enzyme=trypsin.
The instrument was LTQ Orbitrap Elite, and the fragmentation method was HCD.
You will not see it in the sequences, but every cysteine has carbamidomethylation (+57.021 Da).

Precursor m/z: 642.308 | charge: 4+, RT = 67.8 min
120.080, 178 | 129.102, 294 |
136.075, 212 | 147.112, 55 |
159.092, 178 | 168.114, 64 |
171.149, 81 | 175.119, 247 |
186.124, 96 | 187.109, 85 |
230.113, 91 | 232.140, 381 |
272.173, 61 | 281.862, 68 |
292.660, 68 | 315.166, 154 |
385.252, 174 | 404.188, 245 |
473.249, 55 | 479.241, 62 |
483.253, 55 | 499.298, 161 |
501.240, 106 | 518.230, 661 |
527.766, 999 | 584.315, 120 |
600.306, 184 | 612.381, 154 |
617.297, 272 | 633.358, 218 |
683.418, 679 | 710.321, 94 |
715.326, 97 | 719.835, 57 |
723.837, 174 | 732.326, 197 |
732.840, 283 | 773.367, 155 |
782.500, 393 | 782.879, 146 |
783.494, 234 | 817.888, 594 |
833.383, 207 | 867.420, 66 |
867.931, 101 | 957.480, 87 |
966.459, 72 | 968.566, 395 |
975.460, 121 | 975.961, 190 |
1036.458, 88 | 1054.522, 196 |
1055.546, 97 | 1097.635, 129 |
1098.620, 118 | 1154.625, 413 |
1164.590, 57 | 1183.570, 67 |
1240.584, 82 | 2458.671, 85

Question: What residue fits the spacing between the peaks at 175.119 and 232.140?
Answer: The residue mass of glycine (G) is 57.021, which matches the gap of 57.021.

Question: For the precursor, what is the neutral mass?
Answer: It comes to 2565.203 Da, via (m/z − 1.00728) × 4.

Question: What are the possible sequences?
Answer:
1. LRGEQMASYFGHSVAVTDVNGDGR (99%)

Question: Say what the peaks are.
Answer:
ion	m/z
y1	175.119
y2	232.140
y4	404.188
y5	518.230
y6	617.297
y7	732.326
y8	833.383
b5	584.315
b5^2+	292.660
b10	1183.570
b11	1240.584
b13^2+	732.840
b15^2+	817.888
b16^2+	867.420
b18^2+	975.460
b13-18^2+	723.837
b14-18^2+	773.367
b18-18^2+	966.459
Imm-F	120.080
Imm-Y	136.075
b18^2+ isotope	975.961
Probably mixed in: KGEWVALNPLR (2+, m/z 641.87): b2 186.124, b3 315.166, y3 385.252, y4 499.298, y5 612.381, y6 683.418, y8 968.566, y10 1154.625